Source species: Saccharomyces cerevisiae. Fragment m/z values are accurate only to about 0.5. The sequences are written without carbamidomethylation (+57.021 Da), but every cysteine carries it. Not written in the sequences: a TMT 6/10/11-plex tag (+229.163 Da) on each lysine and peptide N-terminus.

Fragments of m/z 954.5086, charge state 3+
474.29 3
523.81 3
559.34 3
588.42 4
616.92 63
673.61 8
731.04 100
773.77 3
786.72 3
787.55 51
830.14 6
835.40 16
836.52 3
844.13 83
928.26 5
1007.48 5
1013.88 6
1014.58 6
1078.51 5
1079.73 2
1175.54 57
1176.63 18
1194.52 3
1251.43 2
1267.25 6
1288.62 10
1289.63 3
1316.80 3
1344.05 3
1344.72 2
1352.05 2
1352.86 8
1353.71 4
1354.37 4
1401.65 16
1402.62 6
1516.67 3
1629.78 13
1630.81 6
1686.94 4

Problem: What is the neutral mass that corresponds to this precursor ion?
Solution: Evaluating 3 × (m/z − 1.00728) gives 2860.504 Da.

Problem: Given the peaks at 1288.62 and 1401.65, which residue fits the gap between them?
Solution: gap=113.03; residue=leucine or isoleucine (L/I); residue mass=113.08

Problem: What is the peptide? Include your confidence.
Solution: VCSLKADLDILPAGDMTEIGER, 0.99

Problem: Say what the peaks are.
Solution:
y(4)+: 474.29
y(7)+: 835.40
y(9)+: 1007.48
y(10)+: 1078.51
y(11)+: 1175.54
y(11)++: 588.42
y(12)+: 1288.62
y(13)+: 1401.65
y(14)+: 1516.67
y(15)+: 1629.78
y(21)++: 1267.25
b(5)++: 523.81
b(7)++: 616.92
b(8)++: 673.61
b(9)++: 731.04
b(10)++: 787.55
b(11)+: 1686.94
b(11)++: 844.13
b(13)++: 928.26
b(18)++: 1194.52
b(19)++: 1251.43
y(7)+ isotope: 836.52
y(11)+ isotope: 1176.63
y(12)+ isotope: 1289.63
y(13)+ isotope: 1402.62
y(15)+ isotope: 1630.81